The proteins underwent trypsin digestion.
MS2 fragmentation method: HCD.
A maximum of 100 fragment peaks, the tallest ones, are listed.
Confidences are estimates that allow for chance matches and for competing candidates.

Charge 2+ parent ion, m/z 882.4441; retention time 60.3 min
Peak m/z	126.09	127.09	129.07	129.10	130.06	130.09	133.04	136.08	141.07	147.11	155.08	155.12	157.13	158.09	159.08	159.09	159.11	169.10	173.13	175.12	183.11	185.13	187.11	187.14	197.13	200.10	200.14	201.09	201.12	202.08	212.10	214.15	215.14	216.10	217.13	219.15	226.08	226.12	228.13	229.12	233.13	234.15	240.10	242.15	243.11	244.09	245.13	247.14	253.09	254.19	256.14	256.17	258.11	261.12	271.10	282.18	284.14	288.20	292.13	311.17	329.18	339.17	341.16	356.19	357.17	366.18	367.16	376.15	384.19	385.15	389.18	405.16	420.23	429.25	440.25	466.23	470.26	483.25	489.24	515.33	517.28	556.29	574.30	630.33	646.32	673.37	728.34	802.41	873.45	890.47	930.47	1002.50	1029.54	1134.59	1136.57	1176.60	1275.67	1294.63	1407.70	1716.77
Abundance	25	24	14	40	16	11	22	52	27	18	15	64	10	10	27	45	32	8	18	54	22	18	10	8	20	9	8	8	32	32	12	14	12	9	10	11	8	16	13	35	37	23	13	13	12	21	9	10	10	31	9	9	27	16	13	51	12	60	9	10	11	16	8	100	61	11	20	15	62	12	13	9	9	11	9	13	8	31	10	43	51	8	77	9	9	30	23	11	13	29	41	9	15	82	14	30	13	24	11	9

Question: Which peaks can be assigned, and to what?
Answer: {"immonium C(cam)": 133.04, "immonium Y": 136.08, "y1-NH3": 158.09, "y1": 175.12, "a2": 201.12, "b2": 229.12, "a3": 329.18, "b3-H2O": 339.17, "b3": 357.17, "internal PYD": 376.15, "internal C(+57.02)PF": 405.16, "b4": 470.26, "internal PYDL": 489.24, "y4": 515.33, "precursor-H2O(2+)": 873.45, "y7": 890.47, "y9": 1134.59, "y10": 1294.63, "y11": 1407.70}

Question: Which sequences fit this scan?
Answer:
#1 VEQLC(+57.02)PFPYDLVQR - 0.99

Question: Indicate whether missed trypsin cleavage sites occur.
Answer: No, none.

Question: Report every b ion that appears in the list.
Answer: b2, b3 and b4.

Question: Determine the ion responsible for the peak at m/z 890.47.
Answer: m/z 890.47 = y7; the last 7 residues (PYDLVQR), charge 1+.